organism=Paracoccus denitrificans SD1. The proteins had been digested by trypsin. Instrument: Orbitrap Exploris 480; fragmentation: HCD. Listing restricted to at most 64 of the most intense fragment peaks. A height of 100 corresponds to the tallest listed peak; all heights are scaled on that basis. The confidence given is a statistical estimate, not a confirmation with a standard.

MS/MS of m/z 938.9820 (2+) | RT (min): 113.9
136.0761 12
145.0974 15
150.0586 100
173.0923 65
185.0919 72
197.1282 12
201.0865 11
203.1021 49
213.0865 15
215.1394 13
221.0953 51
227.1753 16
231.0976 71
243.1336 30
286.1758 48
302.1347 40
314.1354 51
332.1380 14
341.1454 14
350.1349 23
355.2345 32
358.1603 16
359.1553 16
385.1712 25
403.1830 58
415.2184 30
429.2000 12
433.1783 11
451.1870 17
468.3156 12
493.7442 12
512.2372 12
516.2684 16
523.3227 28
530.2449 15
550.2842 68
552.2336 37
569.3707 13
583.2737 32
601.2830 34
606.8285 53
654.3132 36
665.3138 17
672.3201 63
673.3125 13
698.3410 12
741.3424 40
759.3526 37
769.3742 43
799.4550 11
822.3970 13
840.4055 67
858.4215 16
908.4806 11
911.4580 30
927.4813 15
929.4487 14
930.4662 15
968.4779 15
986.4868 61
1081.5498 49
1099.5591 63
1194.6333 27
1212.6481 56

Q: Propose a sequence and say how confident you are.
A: TALEDAASVAGLLITTEAM
Assignment confidence: 0.99

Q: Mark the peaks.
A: 145.0974 a(2); 150.0586 y(1); 173.0923 b(2); 185.0919 internal TT-H2O; 197.1282 internal IT-H2O; 201.0865 internal EA; 203.1021 internal TT; 213.0865 internal TE-H2O; 215.1394 internal IT; 221.0953 y(2); 227.1753 internal LL; 231.0976 internal TE; 243.1336 internal LE; 286.1758 b(3); 302.1347 internal TEA; 350.1349 y(3); 355.2345 internal AGLL; 358.1603 internal LED; 403.1830 internal TTEA; 415.2184 b(4); 429.2000 internal ALED; 433.1783 y(4)-H2O; 451.1870 y(4); 512.2372 b(5)-H2O; 530.2449 b(5); 552.2336 y(5); 583.2737 b(6)-H2O; 601.2830 b(6); 654.3132 b(7)-H2O; 665.3138 y(6); 672.3201 b(7); 741.3424 b(8)-H2O; 759.3526 b(8); 840.4055 b(9)-H2O; 858.4215 b(9); 930.4662 prec-NH3++; 986.4868 b(11); 1081.5498 b(12)-H2O; 1099.5591 b(12); 1194.6333 b(13)-H2O; 1212.6481 b(13)

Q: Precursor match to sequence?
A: The deviation from the calculated m/z of 938.9822 is -0.3 ppm.

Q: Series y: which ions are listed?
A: y1, y2, y3, y4, y5 and y6.